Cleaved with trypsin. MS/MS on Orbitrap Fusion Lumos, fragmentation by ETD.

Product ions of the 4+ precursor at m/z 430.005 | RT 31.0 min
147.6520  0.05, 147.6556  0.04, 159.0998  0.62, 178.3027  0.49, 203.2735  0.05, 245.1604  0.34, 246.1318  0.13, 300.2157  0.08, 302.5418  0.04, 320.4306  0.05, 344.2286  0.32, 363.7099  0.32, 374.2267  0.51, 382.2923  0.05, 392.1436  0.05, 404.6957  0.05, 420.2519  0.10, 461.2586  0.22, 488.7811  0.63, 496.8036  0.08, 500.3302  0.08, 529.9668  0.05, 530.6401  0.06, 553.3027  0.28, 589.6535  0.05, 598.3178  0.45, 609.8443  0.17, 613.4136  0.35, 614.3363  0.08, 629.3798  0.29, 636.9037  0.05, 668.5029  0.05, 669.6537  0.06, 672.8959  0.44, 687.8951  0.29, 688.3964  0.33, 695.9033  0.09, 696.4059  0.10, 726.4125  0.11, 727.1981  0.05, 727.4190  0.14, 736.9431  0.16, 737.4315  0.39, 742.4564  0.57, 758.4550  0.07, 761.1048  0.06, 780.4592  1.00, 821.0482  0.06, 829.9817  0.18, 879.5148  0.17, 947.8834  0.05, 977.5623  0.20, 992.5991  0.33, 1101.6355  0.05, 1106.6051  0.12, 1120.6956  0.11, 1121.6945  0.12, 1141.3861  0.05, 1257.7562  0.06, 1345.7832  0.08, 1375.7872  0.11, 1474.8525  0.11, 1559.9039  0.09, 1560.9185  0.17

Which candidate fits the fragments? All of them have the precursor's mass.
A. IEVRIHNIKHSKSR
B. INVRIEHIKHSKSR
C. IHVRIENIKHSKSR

B: INVRIEHIKHSKSR. Series c and z, matched ions: 19 for A, 29 for B and 19 for C.

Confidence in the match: 99%
Identified fragments: {"c13++": 780.4592, "z8++": 488.7811, "z1": 159.0998, "c6": 742.4564, "z3": 374.2267, "z5": 598.3178, "c11++": 672.8959, "z12++": 737.4315, "c5": 613.4136, "c2": 245.1604, "c8": 992.5991, "z11++ M+1": 688.3964, "c3": 344.2286, "z6++": 363.7099, "c10++": 629.3798, "z11++": 687.8951, "z9++": 553.3027, "z4": 461.2586, "z8+H": 977.5623, "c7": 879.5148, "z10++": 609.8443, "c12++": 736.9431, "z6+H": 727.4190, "z2": 246.1318, "c9 M+1": 1121.6945, "z9+H": 1106.6051, "z11+H": 1375.7872, "z12+H": 1474.8525, "c9": 1120.6956, "z6": 726.4125, "z7++": 420.2519, "c13": 1559.9039, "c8++": 496.8036, "c4": 500.3302, "y5": 614.3363, "c10": 1257.7562, "z13+++": 529.9668}